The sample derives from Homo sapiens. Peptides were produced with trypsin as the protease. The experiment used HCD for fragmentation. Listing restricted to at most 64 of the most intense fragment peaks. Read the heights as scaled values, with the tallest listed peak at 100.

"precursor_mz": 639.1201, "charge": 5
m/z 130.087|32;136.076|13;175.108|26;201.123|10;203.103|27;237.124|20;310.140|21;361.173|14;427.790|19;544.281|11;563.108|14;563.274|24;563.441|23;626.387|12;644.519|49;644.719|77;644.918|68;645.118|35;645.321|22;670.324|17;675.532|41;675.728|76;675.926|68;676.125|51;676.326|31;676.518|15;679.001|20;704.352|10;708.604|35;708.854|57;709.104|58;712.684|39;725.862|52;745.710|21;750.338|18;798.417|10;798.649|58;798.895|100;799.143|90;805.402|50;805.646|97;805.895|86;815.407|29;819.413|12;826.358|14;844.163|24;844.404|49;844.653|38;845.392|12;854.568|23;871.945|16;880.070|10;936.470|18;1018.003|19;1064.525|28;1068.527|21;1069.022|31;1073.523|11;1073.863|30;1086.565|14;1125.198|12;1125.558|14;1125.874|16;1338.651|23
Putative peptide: TTGTPPDSSLVTYELHSRPEQ[Deamidated]DKFSQAAK 0.45; or TTGTPPDSSLVTYELHSRPEQDKFSQ[Deamidated]AAK 0.45
Positional isomers that this scan does not fully resolve.
Neutral mass: 3190.564 Da
Fragment assignments, assuming the first: y1-17 at 130.087, Y immonium at 136.076, a2 at 175.108, y2-17 at 201.123, b2 at 203.103, b4 at 361.173, y17^3+ at 679.001, y18^3+ at 712.684, y19^3+ at 745.710, precursor^4+ at 798.649, precursor^4+ isotope at 798.895, precursor^4+ 2nd isotope at 799.143, y14^2+ at 815.407, b9-18 at 826.358, y15^2+ at 871.945, y16^2+ at 936.470, y17^2+ at 1018.003, precursor^3+ at 1064.525, y18^2+ at 1068.527, y18^2+ isotope at 1069.022